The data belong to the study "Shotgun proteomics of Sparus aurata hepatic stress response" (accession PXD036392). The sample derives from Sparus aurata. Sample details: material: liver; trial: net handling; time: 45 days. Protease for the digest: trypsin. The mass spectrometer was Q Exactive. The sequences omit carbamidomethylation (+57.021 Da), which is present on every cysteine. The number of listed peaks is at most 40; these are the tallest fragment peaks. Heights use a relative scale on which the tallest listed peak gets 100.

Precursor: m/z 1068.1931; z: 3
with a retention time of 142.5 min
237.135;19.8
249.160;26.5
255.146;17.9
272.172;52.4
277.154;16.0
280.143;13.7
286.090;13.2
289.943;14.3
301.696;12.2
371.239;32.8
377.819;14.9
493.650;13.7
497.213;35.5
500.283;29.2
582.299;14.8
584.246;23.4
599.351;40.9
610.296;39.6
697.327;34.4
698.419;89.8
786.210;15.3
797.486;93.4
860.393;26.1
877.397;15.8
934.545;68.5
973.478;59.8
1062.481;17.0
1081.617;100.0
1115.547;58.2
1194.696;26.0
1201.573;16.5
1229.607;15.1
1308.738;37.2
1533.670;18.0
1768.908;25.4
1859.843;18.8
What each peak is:
272.172  y2 +PR
371.239  y3 +V
500.283  y4 +E
599.351  y5 +V
698.419  y6 +V
797.486  y7 +V
934.545  y8 +H
1081.617  y9 +F
1194.696  y10 +I
1308.738  y11 +N
1115.547  y19++
1229.607  y21++ +DI
277.154  b2 +YI
860.393  b7
973.478  b8 +I
1201.573  b10 +PM
255.146  y2-NH3
249.160  a2
237.135  HV internal
497.213  PFHD internal
610.296  PFHDI internal
Best match: YISPFHDIPMYADESQNIFHVVVEVPR (prob. 99%)
Modified residues: none | Elemental formula: C148H216N36O42S | Monoisotopic mass: 3201.5594 Da | Precursor mass error: -0.6 ppm | From protein: inorganic diphosphatase (PPA1, A0A671XX14) | Protein positions: 27-53 | Organism: Sparus aurata | Neutral mass: 3201.557 Da | Order taken from the database: Y1-I2, S3-H6, P9-M10, Y11-Q16, P26-R27